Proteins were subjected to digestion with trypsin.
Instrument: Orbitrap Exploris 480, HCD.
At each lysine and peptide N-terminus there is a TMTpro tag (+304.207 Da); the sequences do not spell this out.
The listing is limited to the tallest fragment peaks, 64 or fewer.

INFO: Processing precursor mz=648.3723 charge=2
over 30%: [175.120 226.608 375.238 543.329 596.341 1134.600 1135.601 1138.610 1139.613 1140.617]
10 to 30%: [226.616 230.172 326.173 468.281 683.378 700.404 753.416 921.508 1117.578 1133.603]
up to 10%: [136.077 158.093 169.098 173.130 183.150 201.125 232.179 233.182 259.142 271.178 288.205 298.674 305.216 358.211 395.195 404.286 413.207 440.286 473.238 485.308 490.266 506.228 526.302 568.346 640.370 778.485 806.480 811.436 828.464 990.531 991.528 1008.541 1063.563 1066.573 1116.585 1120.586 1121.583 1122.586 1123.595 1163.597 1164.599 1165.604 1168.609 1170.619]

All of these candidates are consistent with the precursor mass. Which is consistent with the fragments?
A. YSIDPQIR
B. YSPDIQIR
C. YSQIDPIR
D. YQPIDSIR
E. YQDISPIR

Answer D: YQPIDSIR.

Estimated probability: 0.99
Ions assigned: 136.077 (Y immonium), 158.093 (y1-NH3), 175.120 (y1), 271.178 (y2-NH3), 288.205 (y2), 305.216 (whole tag), 326.173 (int PID), 358.211 (y3-NH3), 375.238 (y3), 413.207 (int PIDS), 440.286 (a1), 468.281 (b1), 473.238 (y4-NH3), 490.266 (y4), 568.346 (a2), 596.341 (b2), 683.378 (y6-NH3), 700.404 (y6), 778.485 (a4), 806.480 (b4), 811.436 (y7-NH3), 828.464 (y7), 921.508 (b5), 990.531 (b6-H2O), 1008.541 (b6)